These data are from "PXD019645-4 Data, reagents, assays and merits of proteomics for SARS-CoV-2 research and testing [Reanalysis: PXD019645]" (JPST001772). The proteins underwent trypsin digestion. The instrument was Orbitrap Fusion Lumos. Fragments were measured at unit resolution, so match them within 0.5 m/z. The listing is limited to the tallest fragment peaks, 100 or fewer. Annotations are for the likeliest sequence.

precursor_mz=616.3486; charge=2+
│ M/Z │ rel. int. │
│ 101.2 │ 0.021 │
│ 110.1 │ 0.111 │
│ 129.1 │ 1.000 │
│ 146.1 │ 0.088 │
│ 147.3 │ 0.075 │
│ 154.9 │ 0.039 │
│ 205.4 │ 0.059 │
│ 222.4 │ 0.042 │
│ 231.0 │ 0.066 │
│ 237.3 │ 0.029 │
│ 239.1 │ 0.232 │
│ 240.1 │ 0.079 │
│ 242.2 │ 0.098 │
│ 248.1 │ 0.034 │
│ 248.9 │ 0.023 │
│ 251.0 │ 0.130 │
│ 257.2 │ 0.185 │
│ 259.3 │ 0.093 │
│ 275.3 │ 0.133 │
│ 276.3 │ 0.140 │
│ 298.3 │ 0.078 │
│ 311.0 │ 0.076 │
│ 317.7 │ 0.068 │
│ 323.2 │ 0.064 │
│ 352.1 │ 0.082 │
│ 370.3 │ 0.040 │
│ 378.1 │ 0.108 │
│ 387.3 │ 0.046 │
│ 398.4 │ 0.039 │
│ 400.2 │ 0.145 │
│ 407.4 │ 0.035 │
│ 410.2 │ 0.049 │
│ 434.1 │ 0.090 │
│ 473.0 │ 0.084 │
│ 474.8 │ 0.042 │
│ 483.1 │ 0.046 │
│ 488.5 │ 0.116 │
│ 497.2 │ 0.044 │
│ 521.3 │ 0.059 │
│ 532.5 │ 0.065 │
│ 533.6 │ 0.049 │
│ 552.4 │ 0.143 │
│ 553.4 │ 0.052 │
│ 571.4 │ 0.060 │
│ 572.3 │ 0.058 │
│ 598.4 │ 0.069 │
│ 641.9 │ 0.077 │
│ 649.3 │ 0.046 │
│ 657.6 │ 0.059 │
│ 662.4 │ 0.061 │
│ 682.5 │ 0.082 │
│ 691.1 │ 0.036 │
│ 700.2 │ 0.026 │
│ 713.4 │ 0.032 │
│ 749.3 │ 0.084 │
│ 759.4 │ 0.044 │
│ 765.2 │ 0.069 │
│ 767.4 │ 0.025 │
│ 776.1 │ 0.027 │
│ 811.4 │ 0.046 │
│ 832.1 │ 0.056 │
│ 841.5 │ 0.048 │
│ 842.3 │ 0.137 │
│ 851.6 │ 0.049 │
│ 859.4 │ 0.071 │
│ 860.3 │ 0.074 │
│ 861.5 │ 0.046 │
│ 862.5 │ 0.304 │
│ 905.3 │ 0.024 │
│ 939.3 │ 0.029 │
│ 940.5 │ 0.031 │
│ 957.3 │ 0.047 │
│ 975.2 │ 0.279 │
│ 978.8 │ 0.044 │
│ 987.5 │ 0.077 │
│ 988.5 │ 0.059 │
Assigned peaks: 275.3 (y2 +KK); 662.4 (y5 +EEE); 749.3 (y6 +S); 862.5 (y7 +L); 488.5 (y8++ +L); 257.2 (b2 +KQ); 370.3 (b3 +L); 129.1 (y1-H2O); 387.3 (y3-NH3); 239.1 (b2-H2O); 682.5 (b6-NH3); 811.4 (b7-NH3); 940.5 (b8-NH3); 101.2 (a1); 552.4 (b5-H2O or y9++)
Candidate sequences: {"KQLLSEEEKK": "confident, 99%"}
Mods: none
Chemical formula: C53H94N14O19
Matched intensity: 38%
Neutral mass: 1230.683 Da
Order taken from the database: K1-Q2